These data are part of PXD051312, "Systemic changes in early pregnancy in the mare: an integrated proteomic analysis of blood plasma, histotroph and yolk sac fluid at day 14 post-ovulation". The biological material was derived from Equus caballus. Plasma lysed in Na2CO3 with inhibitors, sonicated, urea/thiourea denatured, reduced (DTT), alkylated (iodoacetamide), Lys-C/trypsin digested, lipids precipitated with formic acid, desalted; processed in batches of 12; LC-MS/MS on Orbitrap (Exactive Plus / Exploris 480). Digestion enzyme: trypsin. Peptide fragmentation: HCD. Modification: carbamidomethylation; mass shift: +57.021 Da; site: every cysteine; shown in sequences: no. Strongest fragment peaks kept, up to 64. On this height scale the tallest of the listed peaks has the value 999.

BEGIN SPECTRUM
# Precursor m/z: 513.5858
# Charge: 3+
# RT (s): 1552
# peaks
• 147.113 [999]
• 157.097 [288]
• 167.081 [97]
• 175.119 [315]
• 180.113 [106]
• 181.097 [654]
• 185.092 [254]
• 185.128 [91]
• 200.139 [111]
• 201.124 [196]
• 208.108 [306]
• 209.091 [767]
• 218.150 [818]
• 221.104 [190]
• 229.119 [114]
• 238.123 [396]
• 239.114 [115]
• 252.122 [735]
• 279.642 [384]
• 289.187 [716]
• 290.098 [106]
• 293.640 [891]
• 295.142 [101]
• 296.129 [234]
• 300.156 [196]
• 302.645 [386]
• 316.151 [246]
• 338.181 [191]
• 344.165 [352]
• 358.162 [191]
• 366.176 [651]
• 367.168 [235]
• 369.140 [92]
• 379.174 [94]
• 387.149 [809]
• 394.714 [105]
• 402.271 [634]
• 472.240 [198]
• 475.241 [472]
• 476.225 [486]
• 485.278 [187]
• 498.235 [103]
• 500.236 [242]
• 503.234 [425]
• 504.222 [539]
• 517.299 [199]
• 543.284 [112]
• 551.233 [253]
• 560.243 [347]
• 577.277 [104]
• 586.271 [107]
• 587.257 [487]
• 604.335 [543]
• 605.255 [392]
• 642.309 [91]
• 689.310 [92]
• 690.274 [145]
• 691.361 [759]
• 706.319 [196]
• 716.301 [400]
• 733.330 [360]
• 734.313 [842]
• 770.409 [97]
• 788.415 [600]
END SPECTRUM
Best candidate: QPSAHTEPSSDLAAK (high)
Modified residues: none
Precursor mass error: -1.1 ppm
Intensity explained: 64%
Bond coverage: 8 of 14
Matched peaks:
y1: 147.113
int PS-CO: 157.097
int PS-H2O: 167.081
int PS: 185.092
int LA: 185.128
y2-H2O: 200.139
y2-NH3: 201.124
b2-H2O: 208.108
b2-NH3: 209.091
y2: 218.150
int HT-H2O: 221.104
int DL: 229.119
int HT: 239.114
b5-H2O++: 252.122
y3: 289.187
int SSD: 290.098
b3-H2O: 295.142
int DLA: 300.156
b6-H2O++: 302.645
int SDL: 316.151
b4-H2O: 366.176
int PSSD: 387.149
y8++: 394.714
y4: 402.271
int PSSDL: 500.236
b5-H2O: 503.234
b5-NH3: 504.222
y5: 517.299
b11-H2O++: 560.243
y6: 604.335
y7: 691.361
b7-H2O: 733.330
b7-NH3: 734.313
y8-H2O: 770.409
y8: 788.415